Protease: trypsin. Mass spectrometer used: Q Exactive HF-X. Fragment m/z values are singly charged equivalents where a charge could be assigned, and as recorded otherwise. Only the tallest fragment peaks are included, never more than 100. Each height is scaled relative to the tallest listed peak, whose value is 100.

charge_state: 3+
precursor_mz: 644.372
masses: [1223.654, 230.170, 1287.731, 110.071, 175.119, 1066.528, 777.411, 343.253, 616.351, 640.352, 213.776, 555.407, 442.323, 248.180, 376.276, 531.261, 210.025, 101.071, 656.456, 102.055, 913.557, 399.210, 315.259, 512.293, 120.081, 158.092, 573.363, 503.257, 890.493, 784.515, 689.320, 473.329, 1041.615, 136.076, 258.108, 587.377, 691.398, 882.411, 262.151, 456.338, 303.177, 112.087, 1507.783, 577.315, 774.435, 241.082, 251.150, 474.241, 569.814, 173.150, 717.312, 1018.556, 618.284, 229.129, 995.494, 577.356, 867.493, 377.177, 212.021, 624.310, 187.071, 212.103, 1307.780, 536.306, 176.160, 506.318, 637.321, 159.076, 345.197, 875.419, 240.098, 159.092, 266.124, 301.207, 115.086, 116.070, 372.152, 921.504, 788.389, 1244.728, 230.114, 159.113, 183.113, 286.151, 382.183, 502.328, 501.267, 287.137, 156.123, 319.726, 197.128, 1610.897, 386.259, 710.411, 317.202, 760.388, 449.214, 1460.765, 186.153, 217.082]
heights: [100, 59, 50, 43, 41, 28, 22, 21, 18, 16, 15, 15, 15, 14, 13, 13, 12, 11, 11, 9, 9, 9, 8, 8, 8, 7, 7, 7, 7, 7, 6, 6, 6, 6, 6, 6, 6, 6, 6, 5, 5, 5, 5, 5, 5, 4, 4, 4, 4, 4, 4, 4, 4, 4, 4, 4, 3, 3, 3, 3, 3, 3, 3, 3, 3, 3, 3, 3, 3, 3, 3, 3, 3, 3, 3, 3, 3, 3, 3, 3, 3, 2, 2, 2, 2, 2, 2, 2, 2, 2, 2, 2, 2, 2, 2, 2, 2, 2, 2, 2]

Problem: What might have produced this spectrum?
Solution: (tmt)-LVLTQEQLHQLHSR (99%)

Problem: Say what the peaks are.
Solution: 101.071 Imm-Q, 102.055 Imm-E, 110.071 Imm-H, 112.087 Imm-R-NH3, 158.092 y1-NH3, 175.119 y1, 230.170 cleaved tag, 262.151 y2, 315.259 a1, 343.253 b1, 382.183 y3-NH3, 399.210 y3, 442.323 b2, 501.267 y8-NH3^2, 512.293 y4, 555.407 b3, 640.352 y5, 656.456 b4, 710.411 b10^2, 760.388 y6-NH3, 777.411 y6, 784.515 b5, 890.493 y7, 913.557 b6, 1018.556 y8, 1041.615 b7

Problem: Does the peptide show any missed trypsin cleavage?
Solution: No site was missed.

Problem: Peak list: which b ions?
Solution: b1, b2, b3, b4, b5, b6, b7 and b10.

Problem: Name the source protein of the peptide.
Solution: Dynactin subunit 1 (DCTN1, Q14203), residues 1262 to 1275.

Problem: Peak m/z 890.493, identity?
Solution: The signal at m/z 890.493 is annotated y7: the last 7 residues (LHQLHSR), charge 1+.